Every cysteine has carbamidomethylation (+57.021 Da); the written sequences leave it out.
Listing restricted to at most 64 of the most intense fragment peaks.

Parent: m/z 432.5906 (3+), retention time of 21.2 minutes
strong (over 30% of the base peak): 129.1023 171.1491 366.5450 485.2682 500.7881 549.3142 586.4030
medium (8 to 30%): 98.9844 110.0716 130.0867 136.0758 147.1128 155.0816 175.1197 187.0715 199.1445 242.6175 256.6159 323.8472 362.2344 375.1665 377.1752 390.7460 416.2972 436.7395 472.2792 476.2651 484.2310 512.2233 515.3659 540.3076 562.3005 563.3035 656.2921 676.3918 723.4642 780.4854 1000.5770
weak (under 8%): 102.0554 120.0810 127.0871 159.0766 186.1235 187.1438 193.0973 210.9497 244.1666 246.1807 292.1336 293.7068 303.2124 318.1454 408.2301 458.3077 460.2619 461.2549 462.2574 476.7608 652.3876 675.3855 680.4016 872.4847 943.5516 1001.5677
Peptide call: VVPGYGHAVLRK
Match confidence: 99%
Could also be: none close
Modifications: none
Calculated mass: 1294.7510 Da
Error: -0.8 ppm
Precursor neutral mass: 1294.750 Da
Fragment annotation: y1 at 147.1128 | y2 at 303.2124 | y3 at 416.2972 | y4 at 515.3659 | y5 at 586.4030 | y5^2 at 293.7068 | y6 at 723.4642 | y6^2 at 362.2344 | y7 at 780.4854 | y7^2 at 390.7460 | y8 at 943.5516 | y8^2 at 472.2792 | y9 at 1000.5770 | y9^2 at 500.7881 | y10^2 at 549.3142 | y10^3 at 366.5450 | b2 at 199.1445 | y1-H2O at 129.1023 | y1-NH3 at 130.0867 | a2 at 171.1491 | int(PG-CO) at 127.0871 | int(PG) at 155.0816 | int(PGY) at 318.1454 | int(PGYG) at 375.1665 | int(PGYGH) at 512.2233 | Imm-H at 110.0716 | Imm-Y at 136.0758

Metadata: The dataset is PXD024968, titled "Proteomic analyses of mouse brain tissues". Biological source: Mus musculus. Peptides were produced with trypsin as the protease. MS/MS on Q Exactive HF, fragmentation by HCD.